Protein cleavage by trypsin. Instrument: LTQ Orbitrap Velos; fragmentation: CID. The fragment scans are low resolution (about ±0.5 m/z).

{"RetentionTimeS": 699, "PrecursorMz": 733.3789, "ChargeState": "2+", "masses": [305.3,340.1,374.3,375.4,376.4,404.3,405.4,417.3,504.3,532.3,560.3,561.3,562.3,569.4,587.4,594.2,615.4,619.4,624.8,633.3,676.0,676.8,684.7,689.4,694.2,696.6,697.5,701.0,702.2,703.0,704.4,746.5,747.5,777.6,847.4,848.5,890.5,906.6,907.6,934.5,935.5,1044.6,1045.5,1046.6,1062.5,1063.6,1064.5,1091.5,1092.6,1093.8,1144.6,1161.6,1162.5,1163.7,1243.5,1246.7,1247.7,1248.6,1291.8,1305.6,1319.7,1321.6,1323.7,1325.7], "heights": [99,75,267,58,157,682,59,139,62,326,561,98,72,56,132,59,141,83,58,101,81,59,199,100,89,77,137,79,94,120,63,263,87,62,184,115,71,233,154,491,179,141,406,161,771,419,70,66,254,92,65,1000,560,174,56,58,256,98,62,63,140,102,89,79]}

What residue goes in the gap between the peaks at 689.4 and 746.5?
A difference of 57.1 is observed; it matches glycine (G), residue mass 57.0.

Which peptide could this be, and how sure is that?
{"[iTRAQ8plex]-VQSTGEGEAQR": "almost certain, 99%"}

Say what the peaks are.
374.3 y3
375.4 y3 isotope
376.4 a1
404.3 b1
405.4 b1 isotope
504.3 a2
532.3 b2
560.3 y5
561.3 y5 isotope
619.4 b3
689.4 y6
746.5 y7
747.5 y7 isotope
777.6 b5
847.4 y8
848.5 y8 isotope
906.6 b6
907.6 b6 isotope
934.5 y9
935.5 y9 isotope
1044.6 y10-H2O
1045.5 y10-NH3
1046.6 y10-NH3 isotope
1062.5 y10
1063.6 y10 isotope
1092.6 b8
1093.8 b8 isotope
1291.8 b10

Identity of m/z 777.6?
That peak, m/z 777.6, is b5: the first 5 residues (VQSTG), charge 1+.

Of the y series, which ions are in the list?
y3, y5, y6, y7, y8, y9 and y10.

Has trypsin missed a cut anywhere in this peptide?
The peptide contains none.